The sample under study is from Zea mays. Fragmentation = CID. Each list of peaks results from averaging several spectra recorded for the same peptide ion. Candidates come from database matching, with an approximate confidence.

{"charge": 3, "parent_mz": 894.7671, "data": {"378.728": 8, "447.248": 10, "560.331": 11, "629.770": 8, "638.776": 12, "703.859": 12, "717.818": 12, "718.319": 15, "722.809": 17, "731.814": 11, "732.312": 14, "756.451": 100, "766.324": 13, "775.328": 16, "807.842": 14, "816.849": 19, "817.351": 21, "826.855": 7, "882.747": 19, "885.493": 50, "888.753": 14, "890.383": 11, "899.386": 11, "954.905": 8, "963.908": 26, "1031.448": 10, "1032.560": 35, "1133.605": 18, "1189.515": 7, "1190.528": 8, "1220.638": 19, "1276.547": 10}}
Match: YDGVVHC(cam)TVGTSWSTFEPVLAATGK
ID confidence: probable
Mods: carbamidomethylation on C7; Formula: C120H180N30O38S; Calculated monoisotopic mass: 2681.2796 Da; Intensity explained: 88%; Bond coverage: 10 of 24; Order taken from the database: Y1-V9, G10-T11, P18-V19, A21-K25
Fragment annotation:
378.728	y(8)^2+
447.248	y(5)
560.331	y(6)
629.770	b(12)-18^2+
638.776	b(12)^2+
703.859	y(13)^2+
722.809	b(13)-18^2+
731.814	b(13)^2+
732.312	b(13)^2+ M+1
756.451	y(8)
766.324	b(14)-18^2+
775.328	b(14)^2+
816.849	b(15)-18^2+
817.351	b(15)-18^2+ M+1
885.493	y(9)
888.753	prec-18^3+
890.383	b(16)-18^2+
899.386	b(16)^2+
954.905	b(17)-18^2+
963.908	b(17)^2+
1031.448	b(9)
1032.560	y(10)
1133.605	y(11)
1189.515	b(11)
1190.528	b(11) M+1
1220.638	y(12)
1276.547	b(12)